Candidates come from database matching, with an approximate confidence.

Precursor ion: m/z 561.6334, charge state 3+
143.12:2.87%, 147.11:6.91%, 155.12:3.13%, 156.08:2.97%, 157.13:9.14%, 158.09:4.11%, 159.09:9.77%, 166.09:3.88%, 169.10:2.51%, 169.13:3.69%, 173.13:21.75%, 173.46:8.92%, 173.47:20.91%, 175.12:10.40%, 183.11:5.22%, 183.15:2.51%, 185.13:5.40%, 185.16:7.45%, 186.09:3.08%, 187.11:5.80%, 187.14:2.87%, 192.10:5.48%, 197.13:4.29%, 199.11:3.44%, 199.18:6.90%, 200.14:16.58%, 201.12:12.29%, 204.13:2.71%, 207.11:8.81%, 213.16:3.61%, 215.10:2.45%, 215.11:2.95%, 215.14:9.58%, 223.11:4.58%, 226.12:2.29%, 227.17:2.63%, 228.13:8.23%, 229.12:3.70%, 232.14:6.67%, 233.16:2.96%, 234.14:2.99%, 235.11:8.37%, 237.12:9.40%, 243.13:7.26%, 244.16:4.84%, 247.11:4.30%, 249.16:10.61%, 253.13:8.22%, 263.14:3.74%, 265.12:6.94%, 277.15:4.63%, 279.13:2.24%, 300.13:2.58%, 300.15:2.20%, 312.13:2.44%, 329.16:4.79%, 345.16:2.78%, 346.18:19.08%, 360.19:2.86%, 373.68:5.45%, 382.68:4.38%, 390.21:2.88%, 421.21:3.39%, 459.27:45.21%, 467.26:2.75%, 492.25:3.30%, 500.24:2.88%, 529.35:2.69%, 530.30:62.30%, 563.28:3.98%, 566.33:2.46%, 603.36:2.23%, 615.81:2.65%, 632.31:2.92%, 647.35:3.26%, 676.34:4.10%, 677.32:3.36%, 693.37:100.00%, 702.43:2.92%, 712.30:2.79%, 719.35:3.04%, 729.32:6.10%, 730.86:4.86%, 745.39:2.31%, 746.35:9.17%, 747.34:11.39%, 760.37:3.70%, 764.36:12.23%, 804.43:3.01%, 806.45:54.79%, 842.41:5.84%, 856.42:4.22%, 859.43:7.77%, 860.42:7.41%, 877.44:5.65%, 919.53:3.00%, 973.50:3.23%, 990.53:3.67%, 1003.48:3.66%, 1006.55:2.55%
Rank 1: YTLNANSIIYALNGR 99%
Modifications: none | Monoisotopic mass: 1681.8788 Da | Explained intensity: 69%
Fragment ions: y6 at 693.37 | y5 at 530.30 | y7 at 806.45 | y4 at 459.27 | SI-CO internal at 173.13 | y3 at 346.18 | LN-CO internal at 200.14 | SI internal at 201.12 | b7 at 764.36 | IY-CO internal at 249.16 | y1 at 175.12 | TL internal at 215.14 | a2 at 237.12 | b7-H2O at 746.35 | AL-CO internal at 157.13 | YA-CO internal at 207.11 | YA internal at 235.11 | LN internal at 228.13 | b8-H2O at 859.43 | b8-NH3 at 860.42 | b2 at 265.12 | II-CO internal at 199.18 | y2 at 232.14 | b8 at 877.44 | AL internal at 185.13 | SI-H2O internal at 183.11 | y3-NH3 at 329.16 | IY internal at 277.15 | b2-H2O at 247.11 | TL-H2O internal at 197.13 | y1-NH3 at 158.09 | y6-NH3 at 676.34 | b5 at 563.28 | b9 at 990.53 | b6 at 677.32 | b4 at 492.25 | b9-NH3 at 973.50 | NA internal at 186.09 | y8 at 919.53 | y2-NH3 at 215.11 | TL-CO internal at 187.14 | b3-H2O at 360.19 | II internal at 227.17 | NAN internal at 300.13

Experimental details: Sample details: organism: mouse gut microbiome with Escherichia coli spike-in; material: feces peptides spiked with E. coli peptides; treatment: 13C-labeled E. coli peptide spike-in; dose: 2 atom% 13C. The protease used was trypsin. The fragmentation method was HCD, and the measurements were made on Orbitrap Fusion.